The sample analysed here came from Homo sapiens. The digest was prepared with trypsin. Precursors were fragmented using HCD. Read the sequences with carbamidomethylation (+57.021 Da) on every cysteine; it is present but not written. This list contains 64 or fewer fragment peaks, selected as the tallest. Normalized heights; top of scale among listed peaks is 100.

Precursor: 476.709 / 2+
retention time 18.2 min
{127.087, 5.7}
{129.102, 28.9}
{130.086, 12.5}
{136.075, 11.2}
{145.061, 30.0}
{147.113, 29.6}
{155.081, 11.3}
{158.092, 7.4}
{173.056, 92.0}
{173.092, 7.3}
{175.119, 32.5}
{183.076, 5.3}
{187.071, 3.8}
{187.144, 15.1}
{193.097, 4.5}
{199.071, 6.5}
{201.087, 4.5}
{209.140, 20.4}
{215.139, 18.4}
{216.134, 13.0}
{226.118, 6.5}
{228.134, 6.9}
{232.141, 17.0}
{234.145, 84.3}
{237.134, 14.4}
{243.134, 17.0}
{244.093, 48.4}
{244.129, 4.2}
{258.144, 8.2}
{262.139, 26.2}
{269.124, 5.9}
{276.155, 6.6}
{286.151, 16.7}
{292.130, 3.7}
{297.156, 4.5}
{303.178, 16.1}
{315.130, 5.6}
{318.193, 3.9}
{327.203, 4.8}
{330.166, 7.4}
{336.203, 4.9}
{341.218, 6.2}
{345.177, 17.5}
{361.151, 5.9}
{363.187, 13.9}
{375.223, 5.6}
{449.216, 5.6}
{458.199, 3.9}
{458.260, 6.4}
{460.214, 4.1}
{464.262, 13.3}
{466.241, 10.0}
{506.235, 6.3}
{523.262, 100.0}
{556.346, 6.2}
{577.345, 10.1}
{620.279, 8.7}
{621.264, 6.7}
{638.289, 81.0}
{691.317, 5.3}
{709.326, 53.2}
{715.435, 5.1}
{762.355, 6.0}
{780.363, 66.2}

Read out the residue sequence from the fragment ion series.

The precursor, m/z 476.709 with charge state 2+, has neutral mass 951.403 Da.

y series (read from the C-terminus; start 19.018, water plus a proton):
y1 175.119: +156.101 = R
y2 303.178: +128.059 = Q
y3 466.241: +163.063 = Y
y4 523.262: +57.021 = G
y5 638.289: +115.027 = D
y6 709.326: +71.037 = A
y7 780.363: +71.037 = A
Beyond the last y ion, up to the whole peptide (MH+): 172.05 = tentatively D + G, order unknown

Take a proton (1.007) as the start and read the b series from the N-terminus:
b? 173.056: +172.049 = tentatively D + G, order unknown
b? 244.093: +71.037 = A
b? 315.130: +71.037 = A

Result: {172.049}AADGYQR, incomplete where a mass is shown.

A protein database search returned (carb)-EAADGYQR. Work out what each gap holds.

(carb)-E weighs 172.048, for the gap of 172.049.
Peptide mass: 951.405 Da (calculated).

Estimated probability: 0.99
Peak labels: y1 = 175.119 | y2 = 303.178 | y3 = 466.241 | y4 = 523.262 | y5 = 638.289 | y6 = 709.326 | y7 = 780.363 | b1 = 173.056 | b2 = 244.093 | b3 = 315.130 | y1-NH3 = 158.092 | y2-NH3 = 286.151 | y3-NH3 = 449.216 | y4-NH3 = 506.235 | y5-H2O = 620.279 | y5-NH3 = 621.264 | y6-H2O = 691.317 | y7-H2O = 762.355 | a1 = 145.061 | internal-AD = 187.071 | internal-YQ = 292.130 | immonium Y = 136.075